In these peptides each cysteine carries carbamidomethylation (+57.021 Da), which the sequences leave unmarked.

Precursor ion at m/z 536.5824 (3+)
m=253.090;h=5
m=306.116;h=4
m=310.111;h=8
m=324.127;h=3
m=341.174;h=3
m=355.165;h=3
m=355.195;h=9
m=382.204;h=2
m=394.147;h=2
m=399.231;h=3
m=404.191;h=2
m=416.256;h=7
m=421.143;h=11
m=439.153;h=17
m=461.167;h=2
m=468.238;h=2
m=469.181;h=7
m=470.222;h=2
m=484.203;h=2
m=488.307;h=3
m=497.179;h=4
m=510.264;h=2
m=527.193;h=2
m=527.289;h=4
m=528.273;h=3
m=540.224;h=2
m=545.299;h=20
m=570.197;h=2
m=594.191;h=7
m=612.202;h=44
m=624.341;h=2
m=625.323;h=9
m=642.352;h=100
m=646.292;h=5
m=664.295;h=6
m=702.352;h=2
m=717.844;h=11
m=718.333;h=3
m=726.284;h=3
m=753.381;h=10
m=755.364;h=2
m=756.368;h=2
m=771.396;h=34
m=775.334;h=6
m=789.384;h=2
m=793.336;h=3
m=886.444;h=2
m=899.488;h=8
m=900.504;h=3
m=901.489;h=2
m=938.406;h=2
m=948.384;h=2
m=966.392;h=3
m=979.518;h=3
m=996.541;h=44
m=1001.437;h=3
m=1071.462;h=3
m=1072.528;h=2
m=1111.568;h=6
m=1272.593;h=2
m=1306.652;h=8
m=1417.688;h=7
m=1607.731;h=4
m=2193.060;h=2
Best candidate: [+42.0106]-MEGHDPKEPEQLR, fairly confident
Mods: acetylation on the N-terminus | Chemical formula: C67H106N20O24S | Monoisotopic mass: 1606.7410 Da | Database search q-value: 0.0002 | Protein: Heterogeneous nuclear ribonucleoprotein A3 (Gm6793, B2RXM2) | Residues: 1-13 | Protein's organism: Mus musculus | Measured neutral mass: 1606.725 Da | Residues the ladder does not order: E2-H4, Q11-R13
Identified fragments: 253.090 (internal HD), 306.116 (internal EGH-H2O), 310.111 (internal GHD), 324.127 (internal EGH), 355.195 (internal PKE), 399.231 (y3-NH3+), 416.256 (y3+), 439.153 (internal EGHD), 468.238 (internal PEQL), 469.181 (a4+), 470.222 (internal DPKE), 484.203 (internal EPEQ), 497.179 (b4+), 527.289 (y4-H2O+), 528.273 (y4-NH3+), 545.299 (y4+), 594.191 (b5-H2O+), 612.202 (b5+), 624.341 (y5-H2O+), 625.323 (y5-NH3+), 642.352 (y5+), 717.844 (y12++), 753.381 (y6-H2O+), 771.396 (y6+), 899.488 (y7+), 948.384 (b8-H2O+), 966.392 (b8+), 979.518 (y8-NH3+), 996.541 (y8+), 1111.568 (y9+), 1607.731 (prec+)

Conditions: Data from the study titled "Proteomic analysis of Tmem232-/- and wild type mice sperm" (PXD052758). The sample comes from Mus musculus. Sample details: material: sperm from caudal epididymis; time: 8 weeks old; multiplexed genotypes: Tmem232 knockout and wild type. Peptides were produced with trypsin as the protease. Acquired on timsTOF Pro. Processing: isotope clusters collapsed and converted to charge 1; other peaks left as measured.